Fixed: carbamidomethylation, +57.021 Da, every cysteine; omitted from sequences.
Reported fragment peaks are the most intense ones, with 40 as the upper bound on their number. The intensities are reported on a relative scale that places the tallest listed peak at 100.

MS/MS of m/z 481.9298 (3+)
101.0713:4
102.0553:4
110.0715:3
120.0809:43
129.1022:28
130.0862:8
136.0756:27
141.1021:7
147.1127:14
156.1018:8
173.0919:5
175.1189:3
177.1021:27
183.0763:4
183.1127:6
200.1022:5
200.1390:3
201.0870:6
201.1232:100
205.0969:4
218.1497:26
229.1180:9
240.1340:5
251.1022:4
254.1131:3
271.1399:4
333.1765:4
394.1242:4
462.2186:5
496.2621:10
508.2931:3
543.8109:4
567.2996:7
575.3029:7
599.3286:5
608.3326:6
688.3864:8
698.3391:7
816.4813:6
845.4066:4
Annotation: {"147.1127": "y1", "218.1497": "y2", "333.1765": "y3", "462.2186": "y4", "575.3029": "y5", "688.3864": "y6", "816.4813": "y7", "508.2931": "y9++", "543.8109": "y10++", "608.3326": "y11++", "229.1180": "b2", "129.1022": "y1-H2O", "130.0862": "y1-NH3", "200.1390": "y2-H2O", "599.3286": "y11-H2O++", "201.1232": "a2", "173.0919": "EA-CO internal", "183.0763": "EA-H2O internal", "200.1022": "AQ internal", "201.0870": "EA internal", "271.1399": "AAQ internal", "101.0713": "immonium Q", "102.0553": "immonium E"}
Suggested sequence: DIEAAQKLIEDAK (confidence 99%)
Modifications: none | Mass error: +4.1 ppm | Explained intensity: 61% | Bond coverage: 10 of 12 | Protein's organism: Roseburia intestinalis

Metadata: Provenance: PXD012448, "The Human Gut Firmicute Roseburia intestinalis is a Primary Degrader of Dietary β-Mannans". The sample derives from Roseburia intestinalis L1-82. Recorded for this sample: strain: L1-82; genome: PRJNA30005; medium: YCFA with 0.5% glucose; time: mid-exponential phase. The protein sample was treated with trypsin for digestion. Tandem mass spectra were obtained on Q Exactive by means of HCD fragmentation.